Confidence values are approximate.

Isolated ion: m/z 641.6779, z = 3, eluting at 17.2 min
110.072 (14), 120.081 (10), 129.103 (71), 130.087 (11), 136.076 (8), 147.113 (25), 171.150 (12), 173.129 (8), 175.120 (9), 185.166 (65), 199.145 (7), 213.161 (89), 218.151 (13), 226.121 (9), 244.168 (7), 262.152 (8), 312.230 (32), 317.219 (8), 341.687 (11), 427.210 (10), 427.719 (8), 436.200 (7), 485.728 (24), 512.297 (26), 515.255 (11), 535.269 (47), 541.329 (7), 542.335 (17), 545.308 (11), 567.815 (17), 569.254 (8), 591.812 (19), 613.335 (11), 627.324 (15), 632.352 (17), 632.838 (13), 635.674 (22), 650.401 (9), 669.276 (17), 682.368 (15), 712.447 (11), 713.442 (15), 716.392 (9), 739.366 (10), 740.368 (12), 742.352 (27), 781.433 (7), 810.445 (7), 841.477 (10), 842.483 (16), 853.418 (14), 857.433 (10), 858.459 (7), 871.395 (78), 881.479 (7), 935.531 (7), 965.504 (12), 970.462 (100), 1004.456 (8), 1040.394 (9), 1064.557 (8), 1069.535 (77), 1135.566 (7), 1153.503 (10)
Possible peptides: {"EAYKSLHEALVHGGVANK": "90%"}
Precursor error: +5.6 ppm; Share of listed intensity explained: 18%; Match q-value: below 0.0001; Protein match: CTP synthase (pyrG, Q72BL2); Residues: 304-321; Protein's organism: Nitratidesulfovibrio vulgaris; Neutral mass: 1922.012 Da; Stretches of unproven order: E1-K4, S5-A9, G13-N17
Explained peaks:
110.072 14 Imm-H
120.081 10 ?
129.103 71 y1-H2O
130.087 11 y1-NH3
136.076 8 Imm-Y
147.113 25 y1
171.150 12 ?
173.129 8 ?
175.120 9 ?
185.166 65 ?
199.145 7 ?
213.161 89 ?
218.151 13 ?
226.121 9 ?
244.168 7 ?
262.152 8 ?
312.230 32 ?
317.219 8 ?
341.687 11 y7++
427.210 10 ?
427.719 8 ?
436.200 7 ?
485.728 24 ?
512.297 26 ?
515.255 11 b9++
535.269 47 ?
541.329 7 ?
542.335 17 ?
545.308 11 y6
567.815 17 ?
569.254 8 ?
591.812 19 ?
613.335 11 ?
627.324 15 ?
632.352 17 ?
632.838 13 ?
635.674 22 prec-H2O+++
650.401 9 ?
669.276 17 ?
682.368 15 y7
712.447 11 ?
713.442 15 ?
716.392 9 y14++
739.366 10 ?
740.368 12 ?
742.352 27 ?
781.433 7 y8
810.445 7 ?
841.477 10 ?
842.483 16 ?
853.418 14 ?
857.433 10 ?
858.459 7 ?
871.395 78 ?
881.479 7 ?
935.531 7 ?
965.504 12 ?
970.462 100 ?
1004.456 8 ?
1040.394 9 ?
1064.557 8 ?
1069.535 77 ?
1135.566 7 ?
1153.503 10 ?

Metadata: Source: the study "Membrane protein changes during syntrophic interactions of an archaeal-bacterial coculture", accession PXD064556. The study's record names Nitratidesulfovibrio vulgaris str. Hildenborough and Methanococcus maripaludis S2. Experimental condition: material: whole cells; medium: CCMA medium, anaerobic, 37 °C; time: stationary phase. The digestion used trypsin. Instrument = Orbitrap Exploris 480; fragmentation = HCD.